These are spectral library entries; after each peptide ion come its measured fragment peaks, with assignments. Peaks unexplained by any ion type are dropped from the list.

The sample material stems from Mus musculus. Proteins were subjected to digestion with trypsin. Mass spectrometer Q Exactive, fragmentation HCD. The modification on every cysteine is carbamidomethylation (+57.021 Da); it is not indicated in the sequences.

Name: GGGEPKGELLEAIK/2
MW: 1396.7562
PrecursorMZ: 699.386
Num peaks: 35
102.056 12 imm(E)
129.103 44 y1-H2O
130.087 25 y1-NH3
147.113 53 y1
172.072 11 b3
187.072 23 int(GE)
226.155 32 int(PK)
244.093 5 int(GGE)
260.197 25 y2
273.120 13 a4
301.115 19 b4
331.235 24 y3
398.167 4 b5
460.276 10 y4
469.751 8 b10^2
500.807 6 y9^2
534.273 29 b11^2
549.333 100 y10^2
569.792 13 b12^2
573.361 4 y5
604.851 5 y11-H2O^2
638.387 6 int(PKGELL)
642.367 7 y12^2
670.875 4 y13^2
686.445 7 y6
690.381 13 precursor-H2O^2
712.330 7 b8
825.414 16 b9
872.510 34 y8
938.497 14 b10
1000.603 8 y9
1067.540 18 b11
1097.660 41 y10
1138.576 42 b12
1251.661 18 b13
Match confidence: 99%

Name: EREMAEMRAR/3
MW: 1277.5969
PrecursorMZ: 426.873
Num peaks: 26
102.056 8 a1
104.054 9 imm(M)
112.087 4 imm(R-NH3)
175.119 8 y1
246.158 5 y2
258.639 5 y4-NH3^2
267.153 100 y4^2
269.125 4 b2-NH3
331.673 3 y5^2
367.193 8 y6^2
383.859 31 y9^3
385.230 6 y3-NH3
415.195 10 b3
420.870 33 precursor-H2O^3
432.714 10 y7^2
488.230 5 y8-H2O^2
497.234 17 y8^2
516.272 10 y4-NH3
517.224 4 b8^2
546.236 6 b4
552.748 3 b9^2
617.270 9 b5
645.318 5 y5-NH3
718.319 8 a6
728.308 3 b6-H2O
746.314 23 b6
Match confidence: 99%

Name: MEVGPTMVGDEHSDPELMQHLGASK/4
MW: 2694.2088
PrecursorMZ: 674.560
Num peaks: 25
199.108 8 int(PT)
233.096 71 a2
238.119 11 int(GPT-H2O)
256.129 16 int(GPT)
261.091 100 b2
360.160 10 b3
362.204 17 y4
475.290 12 y5
486.238 9 int(PTMVG)
605.818 35 y11^2
612.351 12 y6
650.640 9 y18^3
740.405 9 y7
760.354 25 y21^3
775.382 8 y14^2
779.365 24 y22^3
839.902 7 y15^2
871.459 16 y8
925.924 52 y17^2
975.457 46 y18^2
984.530 13 y9
1040.979 26 y19^2
1091.495 18 y20^2
1210.631 32 y11
1412.699 9 y13
Match confidence: 99%